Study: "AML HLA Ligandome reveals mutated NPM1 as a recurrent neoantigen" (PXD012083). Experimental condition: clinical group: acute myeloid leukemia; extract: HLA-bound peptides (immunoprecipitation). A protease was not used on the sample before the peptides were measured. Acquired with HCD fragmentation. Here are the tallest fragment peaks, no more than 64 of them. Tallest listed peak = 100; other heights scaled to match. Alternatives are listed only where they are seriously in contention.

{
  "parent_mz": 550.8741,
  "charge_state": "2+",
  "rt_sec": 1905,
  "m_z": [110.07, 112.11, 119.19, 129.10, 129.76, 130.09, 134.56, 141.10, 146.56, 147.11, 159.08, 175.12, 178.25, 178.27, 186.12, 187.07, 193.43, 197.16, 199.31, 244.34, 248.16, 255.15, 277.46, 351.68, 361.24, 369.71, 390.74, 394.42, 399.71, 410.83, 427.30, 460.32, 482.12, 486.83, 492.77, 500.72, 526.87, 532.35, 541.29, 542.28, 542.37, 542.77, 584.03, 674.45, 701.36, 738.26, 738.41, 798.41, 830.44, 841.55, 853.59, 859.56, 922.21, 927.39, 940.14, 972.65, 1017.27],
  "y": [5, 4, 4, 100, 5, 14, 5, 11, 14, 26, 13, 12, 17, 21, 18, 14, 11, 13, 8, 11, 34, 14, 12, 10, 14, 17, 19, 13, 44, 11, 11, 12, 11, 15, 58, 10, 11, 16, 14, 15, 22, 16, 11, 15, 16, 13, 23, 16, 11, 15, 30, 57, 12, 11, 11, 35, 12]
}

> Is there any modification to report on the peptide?
Nope.

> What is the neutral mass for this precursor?
1099.734 Da, the result of (m/z minus 1.00728) times 2.

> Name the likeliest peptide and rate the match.
KLGKTIVITK
Probability correct: 99%

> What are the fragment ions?
y1 = 147.11, y2 = 248.16, y3 = 361.24, y4 = 460.32, y6 = 674.45, y8 = 859.56, y9 = 972.65, y9^2 = 486.83, b4 = 427.30, b8 = 853.59, y1-H2O = 129.10, y1-NH3 = 130.09, y8-H2O = 841.55, precursor-NH3^2 = 542.37

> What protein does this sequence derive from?
Zinc finger matrin-type protein 2 (ZMAT2, Q96NC0), residues 61 to 70.

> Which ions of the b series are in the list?
b4 and b8.

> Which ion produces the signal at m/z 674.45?
The peak at m/z 674.45 belongs to y6, i.e. the last 6 residues (TIVITK), charge 1+.

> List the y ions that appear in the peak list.
y1, y2, y3, y4, y6, y8 and y9.